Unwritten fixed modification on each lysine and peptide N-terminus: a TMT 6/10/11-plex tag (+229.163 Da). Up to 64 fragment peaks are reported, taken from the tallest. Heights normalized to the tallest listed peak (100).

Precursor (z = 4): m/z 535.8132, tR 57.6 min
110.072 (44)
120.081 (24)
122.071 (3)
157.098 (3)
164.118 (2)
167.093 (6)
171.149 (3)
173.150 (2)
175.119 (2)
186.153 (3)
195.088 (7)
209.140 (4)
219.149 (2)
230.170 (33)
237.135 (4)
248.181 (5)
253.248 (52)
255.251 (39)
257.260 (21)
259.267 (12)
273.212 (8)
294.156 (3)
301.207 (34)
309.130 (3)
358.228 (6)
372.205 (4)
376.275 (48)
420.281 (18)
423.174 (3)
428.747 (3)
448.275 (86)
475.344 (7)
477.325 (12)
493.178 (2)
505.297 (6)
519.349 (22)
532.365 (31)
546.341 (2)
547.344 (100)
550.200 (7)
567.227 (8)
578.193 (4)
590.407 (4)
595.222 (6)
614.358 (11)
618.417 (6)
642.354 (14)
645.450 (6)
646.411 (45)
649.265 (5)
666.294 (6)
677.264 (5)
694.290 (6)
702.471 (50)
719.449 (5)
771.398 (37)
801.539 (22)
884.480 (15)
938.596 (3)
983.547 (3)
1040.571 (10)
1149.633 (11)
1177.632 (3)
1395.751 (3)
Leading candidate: AFVVVGDNNGHVGLGVK (0.99)
Modifications: only the fixed ones; Molecular formula: C91[13C]8H160N24[15N]2O26; Calculated monoisotopic mass: 2139.2206 Da; Precursor mass error: +1.4 ppm; Bond coverage: 12 of 16; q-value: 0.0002; Residues whose order the peaks leave open: G6-G10
Marked peaks:
mz,ion
376.275,y1
475.344,y2
532.365,y3
645.450,y4
702.471,y5
801.539,y6
938.596,y7
1395.751,y12
301.207,b1
448.275,b2
547.344,b3
646.411,b4
273.212,a1
420.281,a2
519.349,a3
618.417,a4
157.098,int VG
167.093,int GH-CO
195.088,int GH
209.140,int HV-CO
237.135,int HV
294.156,int GHV
309.130,int NGH
423.174,int NNGH
110.072,H immonium
120.081,F immonium
230.170,whole tag

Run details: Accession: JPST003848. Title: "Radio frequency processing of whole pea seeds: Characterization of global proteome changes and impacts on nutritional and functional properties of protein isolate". Material from Lathyrus oleraceus subsp. oleraceus was analysed. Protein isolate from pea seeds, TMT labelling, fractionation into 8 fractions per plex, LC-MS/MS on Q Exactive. The peptides come from proteins digested with trypsin. Instrument = Q Exactive.